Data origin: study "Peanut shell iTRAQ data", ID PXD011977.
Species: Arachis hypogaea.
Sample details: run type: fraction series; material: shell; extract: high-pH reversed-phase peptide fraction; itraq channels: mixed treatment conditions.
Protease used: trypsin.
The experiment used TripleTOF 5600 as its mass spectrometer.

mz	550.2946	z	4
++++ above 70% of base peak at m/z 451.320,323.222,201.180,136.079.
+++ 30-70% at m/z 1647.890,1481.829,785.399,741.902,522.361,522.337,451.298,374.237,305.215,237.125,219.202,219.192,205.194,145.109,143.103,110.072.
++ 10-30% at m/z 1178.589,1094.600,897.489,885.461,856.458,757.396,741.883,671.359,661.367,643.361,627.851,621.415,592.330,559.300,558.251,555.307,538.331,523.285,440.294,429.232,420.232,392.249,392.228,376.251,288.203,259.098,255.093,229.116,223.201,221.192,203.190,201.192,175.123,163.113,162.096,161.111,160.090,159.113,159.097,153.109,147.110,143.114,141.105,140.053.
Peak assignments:
| m/z | ion |
|---|---|
| 451.320 | y(1) +K[+304.2054] |
| 229.116 | b(4)^2 |
| 671.359 | b(6) +TL |
| 785.399 | b(7) +N |
| 757.396 | a(7) |
| 305.215 | intact tag |
Rank 1: RDGQTLNVLVTYDANSK[+304.2054]
Conf.: 30%
Other candidates: something unlisted (confidence 70%)